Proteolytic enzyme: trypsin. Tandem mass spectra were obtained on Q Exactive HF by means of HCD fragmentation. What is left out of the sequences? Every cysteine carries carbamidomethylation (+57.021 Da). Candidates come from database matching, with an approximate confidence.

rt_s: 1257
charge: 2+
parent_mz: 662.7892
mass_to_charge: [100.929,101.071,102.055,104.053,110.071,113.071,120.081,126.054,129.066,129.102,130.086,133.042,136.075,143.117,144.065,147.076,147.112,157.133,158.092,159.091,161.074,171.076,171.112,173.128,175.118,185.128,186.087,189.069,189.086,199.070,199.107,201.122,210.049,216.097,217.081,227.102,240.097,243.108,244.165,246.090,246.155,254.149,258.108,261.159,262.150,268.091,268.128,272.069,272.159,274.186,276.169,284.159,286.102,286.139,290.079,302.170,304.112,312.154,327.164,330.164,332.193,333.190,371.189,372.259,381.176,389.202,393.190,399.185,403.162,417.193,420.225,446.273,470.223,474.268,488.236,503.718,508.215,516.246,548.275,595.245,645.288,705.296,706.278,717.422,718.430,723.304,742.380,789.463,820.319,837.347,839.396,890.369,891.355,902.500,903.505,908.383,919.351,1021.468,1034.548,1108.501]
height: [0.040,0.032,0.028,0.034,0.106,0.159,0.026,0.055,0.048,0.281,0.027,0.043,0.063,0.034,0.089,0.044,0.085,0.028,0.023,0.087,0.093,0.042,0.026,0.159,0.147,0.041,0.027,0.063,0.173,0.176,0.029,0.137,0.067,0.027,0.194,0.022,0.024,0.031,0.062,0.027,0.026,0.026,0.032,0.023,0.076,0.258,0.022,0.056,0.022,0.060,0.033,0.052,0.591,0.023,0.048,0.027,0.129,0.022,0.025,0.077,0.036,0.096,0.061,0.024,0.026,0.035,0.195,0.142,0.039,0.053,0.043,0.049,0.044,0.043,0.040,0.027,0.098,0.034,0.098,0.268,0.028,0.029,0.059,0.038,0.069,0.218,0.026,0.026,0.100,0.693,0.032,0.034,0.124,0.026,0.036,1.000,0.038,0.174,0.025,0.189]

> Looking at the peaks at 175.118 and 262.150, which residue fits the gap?
That is a gap of 87.032, so it matches serine (S) (residue mass 87.032).

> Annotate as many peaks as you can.
m/z 175.118: y1 +R
m/z 262.150: y2 +S
m/z 393.190: y3 +M
m/z 508.215: y4 +D
m/z 595.245: y5 +S
m/z 723.304: y6 +Q
m/z 837.347: y7 +N
m/z 908.383: y8 +A
m/z 1021.468: y9 +L
m/z 1108.501: y10 +S
m/z 217.081: b2 +DT
m/z 304.112: b3 +S
m/z 417.193: b4 +L
m/z 488.236: b5 +A
m/z 158.092: y1-17
m/z 705.296: y6-18
m/z 706.278: y6-17
m/z 820.319: y7-17
m/z 890.369: y8-18
m/z 891.355: y8-17
m/z 199.070: b2-18
m/z 286.102: b3-18
m/z 399.185: b4-18
m/z 470.223: b5-18
m/z 189.086: a2
m/z 389.202: a4
m/z 157.133: int LA-28
m/z 173.128: int SL-28
m/z 185.128: int LA
m/z 186.087: int AN
m/z 201.122: int SL
m/z 216.097: int QS
m/z 243.108: int NQ
m/z 254.149: int SLA-18
m/z 272.159: int SLA
m/z 284.159: int TSL-18
m/z 302.170: int TSL
m/z 101.071: Q immonium
m/z 104.053: M immonium

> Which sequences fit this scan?
DTSLANQSDMSR
Estimated confidence: confident, 99%

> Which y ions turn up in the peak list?
y1, y2, y3, y4, y5, y6, y7, y8, y9 and y10.